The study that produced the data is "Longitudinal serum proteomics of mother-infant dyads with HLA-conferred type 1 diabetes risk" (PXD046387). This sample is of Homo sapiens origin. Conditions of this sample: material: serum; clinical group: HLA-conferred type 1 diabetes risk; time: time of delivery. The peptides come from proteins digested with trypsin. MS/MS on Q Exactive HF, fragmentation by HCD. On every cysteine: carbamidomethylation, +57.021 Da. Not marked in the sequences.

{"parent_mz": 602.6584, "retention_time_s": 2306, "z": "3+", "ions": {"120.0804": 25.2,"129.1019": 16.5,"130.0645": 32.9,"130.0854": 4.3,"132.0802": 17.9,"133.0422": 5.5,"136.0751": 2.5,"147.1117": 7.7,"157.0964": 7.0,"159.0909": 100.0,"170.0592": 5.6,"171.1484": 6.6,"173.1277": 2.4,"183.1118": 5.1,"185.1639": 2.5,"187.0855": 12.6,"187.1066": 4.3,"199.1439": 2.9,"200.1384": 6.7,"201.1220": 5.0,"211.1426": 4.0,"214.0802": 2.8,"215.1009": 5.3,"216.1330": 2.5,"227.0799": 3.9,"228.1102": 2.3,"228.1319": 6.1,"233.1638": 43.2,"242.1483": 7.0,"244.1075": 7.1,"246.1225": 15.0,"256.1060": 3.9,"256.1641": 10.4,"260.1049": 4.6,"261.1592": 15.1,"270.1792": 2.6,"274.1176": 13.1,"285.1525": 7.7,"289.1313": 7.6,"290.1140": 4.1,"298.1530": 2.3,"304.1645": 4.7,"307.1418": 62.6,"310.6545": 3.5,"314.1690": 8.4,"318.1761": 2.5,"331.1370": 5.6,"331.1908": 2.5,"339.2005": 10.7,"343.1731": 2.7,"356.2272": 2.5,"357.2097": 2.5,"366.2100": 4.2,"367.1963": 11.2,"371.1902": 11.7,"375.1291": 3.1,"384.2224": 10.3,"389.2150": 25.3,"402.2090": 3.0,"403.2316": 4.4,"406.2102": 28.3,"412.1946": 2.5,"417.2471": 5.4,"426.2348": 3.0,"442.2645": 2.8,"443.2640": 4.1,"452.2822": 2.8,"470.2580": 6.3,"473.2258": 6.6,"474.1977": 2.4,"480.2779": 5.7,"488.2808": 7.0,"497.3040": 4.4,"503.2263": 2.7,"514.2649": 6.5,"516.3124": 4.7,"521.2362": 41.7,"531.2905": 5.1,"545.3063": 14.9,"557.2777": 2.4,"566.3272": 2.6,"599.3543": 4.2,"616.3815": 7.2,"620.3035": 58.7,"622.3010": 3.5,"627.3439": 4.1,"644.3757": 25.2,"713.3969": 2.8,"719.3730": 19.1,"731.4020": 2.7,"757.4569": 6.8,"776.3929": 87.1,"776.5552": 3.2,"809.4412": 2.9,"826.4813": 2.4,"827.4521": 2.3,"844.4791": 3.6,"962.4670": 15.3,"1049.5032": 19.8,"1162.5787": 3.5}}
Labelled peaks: [(147.1117, "y1 +K"), (307.1418, "y2 +C"), (406.2102, "y3 +V"), (521.2362, "y4 +D"), (620.3035, "y5 +V"), (310.6545, "y5²⁺"), (719.3730, "y6 +V"), (776.3929, "y7 +G"), (962.4670, "y8 +W"), (1049.5032, "y9 +S"), (1162.5787, "y10 +I"), (261.1592, "b2 +FI"), (389.2150, "b3 +Q"), (488.2808, "b4 +V"), (545.3063, "b5 +G"), (644.3757, "b6 +V"), (757.4569, "b7 +I"), (844.4791, "b8 +S"), (129.1019, "y1-H2O"), (130.0854, "y1-NH3"), (289.1313, "y2-H2O"), (290.1140, "y2-NH3"), (503.2263, "y4-H2O"), (473.2258, "y8-NH3²⁺"), (627.3439, "b6-NH3"), (826.4813, "b8-H2O"), (827.4521, "b8-NH3"), (233.1638, "a2"), (616.3815, "a6"), (157.0964, "internal VG"), (171.1484, "internal VV-CO"), (173.1277, "internal IS-CO"), (183.1118, "internal IS-H2O"), (187.1066, "internal VD-CO"), (199.1439, "internal VV"), (200.1384, "internal QV-CO"), (201.1220, "internal IS"), (215.1009, "internal VD"), (228.1319, "internal QV"), (242.1483, "internal IQ"), (244.1075, "internal WG"), (246.1225, "internal SW-CO"), (256.1060, "internal SW-H2O"), (256.1641, "internal VGV"), (260.1049, "internal VC"), (270.1792, "internal GVI"), (274.1176, "internal SW"), (285.1525, "internal QVG"), (314.1690, "internal VVD"), (331.1370, "internal SWG"), (343.1731, "internal WGV"), (357.2097, "internal GVIS"), (371.1902, "internal GVVD"), (375.1291, "internal DVC"), (384.2224, "internal QVGV"), (474.1977, "internal VDVC"), (120.0804, "imm(F)"), (133.0422, "imm(C(cam))"), (159.0909, "imm(W)")]
ID: FIQVGVISWGVVDVCK
Est. probability: 0.99
Alternative assignments: none
Mods: only the fixed ones
Formula: C84H132N20O22S
Monoisotopic mass: 1804.9546 Da
Mass error: -0.7 ppm
Cleavages seen: 14 of 15
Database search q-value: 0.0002
Protein match: Complement factor B (CFB, P00751)
Location: 711-726
Protein's organism: Homo sapiens
Precursor neutral mass: 1804.953 Da
Order not shown by the fragments: F1-I2